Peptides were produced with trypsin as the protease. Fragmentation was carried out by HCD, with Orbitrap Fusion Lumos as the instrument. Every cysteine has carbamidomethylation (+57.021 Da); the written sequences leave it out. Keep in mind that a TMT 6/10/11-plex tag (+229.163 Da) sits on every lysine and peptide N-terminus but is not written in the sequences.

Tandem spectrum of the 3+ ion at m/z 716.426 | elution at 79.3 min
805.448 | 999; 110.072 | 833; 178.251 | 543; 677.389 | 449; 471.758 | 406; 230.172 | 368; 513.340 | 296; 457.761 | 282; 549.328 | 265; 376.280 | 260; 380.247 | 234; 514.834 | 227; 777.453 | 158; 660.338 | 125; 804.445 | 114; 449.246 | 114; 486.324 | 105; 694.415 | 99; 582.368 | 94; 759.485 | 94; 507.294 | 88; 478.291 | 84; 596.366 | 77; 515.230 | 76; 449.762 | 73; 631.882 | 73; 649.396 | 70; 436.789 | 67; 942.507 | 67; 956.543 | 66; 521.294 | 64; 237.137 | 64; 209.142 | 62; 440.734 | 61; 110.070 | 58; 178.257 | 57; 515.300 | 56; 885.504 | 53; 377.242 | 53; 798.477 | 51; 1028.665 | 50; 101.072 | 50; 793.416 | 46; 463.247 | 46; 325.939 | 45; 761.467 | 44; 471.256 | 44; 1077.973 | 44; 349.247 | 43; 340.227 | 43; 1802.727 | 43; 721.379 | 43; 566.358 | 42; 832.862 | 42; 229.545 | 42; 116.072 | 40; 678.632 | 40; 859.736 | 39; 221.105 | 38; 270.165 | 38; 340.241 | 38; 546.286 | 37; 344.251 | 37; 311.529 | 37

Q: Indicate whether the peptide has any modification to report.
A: Nope.

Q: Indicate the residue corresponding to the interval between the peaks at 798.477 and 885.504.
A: The residue mass of serine (S) is 87.032, which matches the gap of 87.027.

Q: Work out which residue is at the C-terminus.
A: Lysine [K].

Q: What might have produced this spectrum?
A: KGDLVGYASGLDHK, probability 99%

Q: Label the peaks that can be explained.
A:
* 110.072 = immonium H
* 230.172 = cleaved tag
* 376.280 = y1
* 380.247 = b3++
* 436.789 = b4++
* 486.324 = b5++
* 513.340 = y2
* 514.834 = b6++
* 596.366 = b7++
* 631.882 = b8++
* 759.485 = b3
* 798.477 = y5
* 885.504 = y6
* 956.543 = y7
* 1028.665 = b6

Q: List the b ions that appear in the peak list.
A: b3, b4, b5, b6, b7 and b8.

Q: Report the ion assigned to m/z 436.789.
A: m/z: 436.789 | Ion: b4++ | Description: the first 4 residues (KGDL), charge 2+

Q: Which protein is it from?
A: Methylated-DNA--protein-cysteine methyltransferase (Dhaf_1333, B8G271), residues 365 to 378.

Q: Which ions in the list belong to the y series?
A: y1, y2, y5, y6 and y7.